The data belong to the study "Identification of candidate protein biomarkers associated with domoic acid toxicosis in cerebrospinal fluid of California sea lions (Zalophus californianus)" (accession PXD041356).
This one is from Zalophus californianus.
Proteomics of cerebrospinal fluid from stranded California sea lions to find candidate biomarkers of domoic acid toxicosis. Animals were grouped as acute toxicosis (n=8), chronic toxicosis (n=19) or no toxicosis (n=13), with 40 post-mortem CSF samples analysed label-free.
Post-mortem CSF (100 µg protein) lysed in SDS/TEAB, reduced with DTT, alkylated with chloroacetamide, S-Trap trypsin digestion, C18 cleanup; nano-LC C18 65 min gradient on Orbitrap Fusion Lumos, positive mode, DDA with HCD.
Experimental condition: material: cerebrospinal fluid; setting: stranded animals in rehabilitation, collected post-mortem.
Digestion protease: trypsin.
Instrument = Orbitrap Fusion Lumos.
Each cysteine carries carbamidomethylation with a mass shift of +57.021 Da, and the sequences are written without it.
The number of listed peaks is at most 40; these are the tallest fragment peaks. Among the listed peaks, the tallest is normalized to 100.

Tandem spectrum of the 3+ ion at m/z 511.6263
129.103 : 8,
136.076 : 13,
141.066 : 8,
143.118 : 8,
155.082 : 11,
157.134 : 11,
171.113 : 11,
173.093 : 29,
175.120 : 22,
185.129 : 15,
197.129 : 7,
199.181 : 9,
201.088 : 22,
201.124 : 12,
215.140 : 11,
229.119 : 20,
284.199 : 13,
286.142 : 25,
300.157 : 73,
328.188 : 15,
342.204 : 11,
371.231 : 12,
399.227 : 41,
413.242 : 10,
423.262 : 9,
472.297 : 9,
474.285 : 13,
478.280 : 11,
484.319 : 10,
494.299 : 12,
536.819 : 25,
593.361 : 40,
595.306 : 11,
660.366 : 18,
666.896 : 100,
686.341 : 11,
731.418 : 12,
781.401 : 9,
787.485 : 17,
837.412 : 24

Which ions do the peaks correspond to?
a2 at 173.093; y1 at 175.120; b2 at 201.088; y8++ at 472.297; y4 at 478.280; y9++ at 536.819; y10++ at 593.361; y11++ at 666.896; y12++ at 731.418; y7 at 787.485

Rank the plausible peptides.
AEFLERPVLGFVR
Est. probability: 99%

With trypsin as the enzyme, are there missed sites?
Missed sites: 0.

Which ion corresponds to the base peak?
m/z 666.896 represents y11++, namely the last 11 residues (FLERPVLGFVR), charge 2+.

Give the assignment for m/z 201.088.
That peak, m/z 201.088, is b2: the first 2 residues (AE), charge 1+.